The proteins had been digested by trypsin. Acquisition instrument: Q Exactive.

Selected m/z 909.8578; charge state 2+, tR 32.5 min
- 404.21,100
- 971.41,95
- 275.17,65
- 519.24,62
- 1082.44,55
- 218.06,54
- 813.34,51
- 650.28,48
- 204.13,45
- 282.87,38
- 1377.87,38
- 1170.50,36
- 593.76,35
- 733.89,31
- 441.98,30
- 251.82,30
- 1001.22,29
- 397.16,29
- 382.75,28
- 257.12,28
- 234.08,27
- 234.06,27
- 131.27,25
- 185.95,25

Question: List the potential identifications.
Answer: VDGC(cam)GC(cam)AQGTYMN(deam)EAGK (very high)

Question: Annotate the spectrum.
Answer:
204.13 → y2
218.06 → int(GC(cam))
257.12 → int(AQG)
275.17 → y3
404.21 → y4
519.24 → y5
650.28 → y6
813.34 → y7
971.41 → y9
1082.44 → y10-NH3
1170.50 → y11

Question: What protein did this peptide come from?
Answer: VWFD domain-containing protein (A0A671UB16), residues 619 to 635.

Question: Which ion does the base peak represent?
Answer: m/z 404.21 is due to y4, that is, the last 4 residues (EAGK), charge 1+.

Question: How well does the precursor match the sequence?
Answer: Taking 909.8582 as the calculated m/z, the error equals -0.5 ppm.